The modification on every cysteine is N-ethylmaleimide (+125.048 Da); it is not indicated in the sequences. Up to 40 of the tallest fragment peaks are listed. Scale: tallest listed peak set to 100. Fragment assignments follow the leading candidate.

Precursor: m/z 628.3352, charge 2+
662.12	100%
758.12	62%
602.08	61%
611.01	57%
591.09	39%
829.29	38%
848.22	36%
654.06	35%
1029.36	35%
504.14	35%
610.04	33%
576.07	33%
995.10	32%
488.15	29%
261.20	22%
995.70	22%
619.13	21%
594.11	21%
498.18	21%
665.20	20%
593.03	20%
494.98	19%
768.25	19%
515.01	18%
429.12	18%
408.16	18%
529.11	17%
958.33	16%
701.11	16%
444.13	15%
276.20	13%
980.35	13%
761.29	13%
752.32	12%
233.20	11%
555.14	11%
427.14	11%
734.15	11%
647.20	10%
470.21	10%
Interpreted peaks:
mz,ion
488.15,y4
602.08,y5 +N
701.11,y6 +V
758.12,y7 +G
829.29,y8 +A
958.33,y9 +E
1029.36,y10 +A
427.14,b4
498.18,b5 +A
555.14,b6 +G
768.25,b8 +VN
980.35,b10 +PD
470.21,a5
619.13,parent-H2O^2
Proposed peptide: ILAEAGVNPDTR (secure, 99%)
Monoisotopic mass: 1254.6568 Da
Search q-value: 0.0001
Neutral mass: 1254.656 Da

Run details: The proteins had been digested by trypsin. Recorded with CID fragmentation (instrument: Orbitrap Fusion Lumos). Expect fragment mass errors of up to 0.5 m/z.